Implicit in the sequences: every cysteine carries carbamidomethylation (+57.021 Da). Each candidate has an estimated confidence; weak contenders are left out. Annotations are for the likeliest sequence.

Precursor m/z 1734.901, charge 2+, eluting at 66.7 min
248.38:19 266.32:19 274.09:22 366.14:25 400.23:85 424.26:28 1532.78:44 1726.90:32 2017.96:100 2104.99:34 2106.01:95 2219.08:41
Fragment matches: 2017.96 y19 | 400.23 y4 | 1532.78 y15 | 2104.99 y20 | 424.26 internal-PIVN
First choice: GSVPIVNLKDEVLSPSWDSLFSGSQGQLQPGAR [tentative]
Precursor neutral mass: 3467.787 Da

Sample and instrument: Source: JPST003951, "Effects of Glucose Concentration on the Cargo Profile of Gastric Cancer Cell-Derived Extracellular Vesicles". The sample was taken from Mus musculus. EVs isolated from conditioned media of GAN-KP cells; proteins analysed by LC-MS/MS on a Q Exactive and searched against SwissProt Mus musculus. Recorded for this sample: strain: GAN-KP gastric cancer cells; material: extracellular vesicles from conditioned medium. The enzyme used for digestion was trypsin. Instrument for these spectra: Q Exactive.